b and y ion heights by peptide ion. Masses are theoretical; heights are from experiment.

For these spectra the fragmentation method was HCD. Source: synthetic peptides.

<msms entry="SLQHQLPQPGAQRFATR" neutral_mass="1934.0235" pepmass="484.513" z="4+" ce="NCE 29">
<m_z>932.495 830.439 804.436 735.402 707.383 671.373 614.831 594.299 587.645 578.976 566.305 536.290 502.275 494.272 466.751 466.241 453.749 425.238 410.223 402.722 354.195 335.186 297.653 201.123 175.119</m_z>
<y>2.25 0.67 1.24 1.27 17.63 1.33 18.26 8.17 0.66 2.58 3.84 1.46 100.00 3.45 3.44 1.96 6.03 1.49 6.26 5.43 1.44 6.85 0.79 2.93 2.34</y>
<ann>"b8" "b15(2+)" "b7" "y13(2+)" "b6" "y12(2+)" "y11(2+)" "b5" "b16(3+)" "y15(3+)" "y10(2+)" "y14(3+)" "y9(2+)" "y4" "b8(2+)" "b4" "y8(2+)" "y7(2+)" "y11(3+)" "b7(2+)" "b6(2+)" "y9(3+)" "b5(2+)" "b2" "y1"</ann>
</msms>

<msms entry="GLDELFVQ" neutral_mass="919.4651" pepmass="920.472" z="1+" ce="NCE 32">
<m_z>774.403 675.335 528.266 415.182 393.213 286.140 246.145 171.113 147.076</m_z>
<y>3.83 25.20 49.05 100.00 11.41 78.81 49.15 22.89 84.28</y>
<ann>"b7" "b6" "b5" "b4" "y3" "b3" "y2" "b2" "y1"</ann>
</msms>

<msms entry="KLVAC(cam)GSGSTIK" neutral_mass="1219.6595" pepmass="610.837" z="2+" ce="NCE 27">
<m_z>1092.572 1074.561 979.488 961.477 880.419 860.429 809.382 773.397 649.352 629.344 592.330 572.323 546.790 505.298 490.247 448.277 440.713 412.292 405.195 361.245 341.255 260.197 242.186 147.113</m_z>
<y>48.73 22.94 100.00 20.68 78.17 3.58 39.31 1.86 21.63 1.69 3.33 7.62 2.60 4.49 2.91 1.55 1.84 14.44 2.38 3.34 21.77 6.27 16.76 17.36</y>
<ann>"y11" "b11" "y10" "b10" "y9" "b9" "y8" "b8" "y7" "b6" "y6" "b5" "y11(2+)" "y5" "y10(2+)" "y4" "y9(2+)" "b4" "y8(2+)" "y3" "b3" "y2" "b2" "y1"</ann>
</msms>

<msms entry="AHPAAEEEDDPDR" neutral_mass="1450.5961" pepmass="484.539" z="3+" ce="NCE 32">
<m_z>746.295 706.315 622.257 617.253 577.273 502.226 448.230 387.199 377.193 290.146 251.616 209.103 194.103 175.119</m_z>
<y>12.43 15.58 5.36 35.67 27.98 13.70 24.51 100.00 15.78 5.29 6.07 28.69 13.13 20.07</y>
<ann>"y6" "b7" "y11(2+)" "y5" "b6" "y4" "b5" "y3" "b4" "y2" "y4(2+)" "b2" "y3(2+)" "y1"</ann>
</msms>